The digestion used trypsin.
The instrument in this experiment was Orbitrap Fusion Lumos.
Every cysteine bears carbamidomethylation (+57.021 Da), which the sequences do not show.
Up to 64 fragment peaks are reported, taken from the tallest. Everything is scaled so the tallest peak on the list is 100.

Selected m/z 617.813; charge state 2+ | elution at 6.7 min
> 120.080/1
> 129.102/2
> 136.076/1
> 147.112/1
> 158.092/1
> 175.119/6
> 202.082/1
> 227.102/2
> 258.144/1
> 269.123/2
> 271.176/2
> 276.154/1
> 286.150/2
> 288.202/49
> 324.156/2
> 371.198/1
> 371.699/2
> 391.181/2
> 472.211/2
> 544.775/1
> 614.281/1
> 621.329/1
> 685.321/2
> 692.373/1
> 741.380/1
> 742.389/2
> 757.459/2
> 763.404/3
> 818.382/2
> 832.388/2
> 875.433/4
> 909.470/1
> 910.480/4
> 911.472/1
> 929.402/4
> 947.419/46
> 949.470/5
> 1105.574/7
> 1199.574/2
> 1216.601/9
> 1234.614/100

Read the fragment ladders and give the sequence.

Precursor record: m/z 617.813 | charge 2+ | neutral mass 1233.611 Da.

y ladder (C-terminus first), start = water + proton (19.018):
y1 175.119: +156.101 = R
y2 288.202: +113.083 = L/I
y? 621.329: +333.127 = a gap that may be M(+15.99) + W (this step gives no order)
y? 692.373: +71.044 = A
y? 763.404: +71.031 = A
y? 949.470: +186.066 = a gap that may be W, or A + D, or E + G (this step gives no order)
y? 1105.574: +156.104 = R
Delta (MH+ - last y): 129.04 = E

b series read N-terminus first; origin at a proton (1.007):
b2 286.150: +285.143 = a gap that may be E + R, or V + W (this step gives no order)
b? 472.211: +186.061 = a gap that may be W, or A + D, or E + G (this step gives no order)
b? 614.281: +142.070 = a gap consistent with A + A
b? 685.321: +71.040 = A
b? 832.388: +147.067 = F
b? 947.419: +115.031 = D
Last b ion to whole peptide (MH+, less water): 269.19 = a gap that may be L/I + R (this step gives no order)

From these steps alone: ER[gap 186.061]AAAFDLR. Read L as L or I.

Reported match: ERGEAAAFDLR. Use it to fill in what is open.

- GE: calculated 186.064, observed 186.061
Total: 1233.610 Da calculated, 1233.611 Da from the precursor.

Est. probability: 0.99
Interpreted peaks:
1234.614  prec+
288.202  y2+
947.419  b9+
1105.574  y10+
175.119  y1+
949.470  y9+
875.433  y8-NH3+
929.402  b9-H2O+
763.404  y7+
685.321  b7+
271.176  y2-NH3+
269.123  b2-NH3+
472.211  b4+
832.388  b8+
286.150  b2+
692.373  y6+
621.329  y5+
120.080  F immonium
158.092  y1-NH3+
544.775  y10-NH3++
614.281  b6+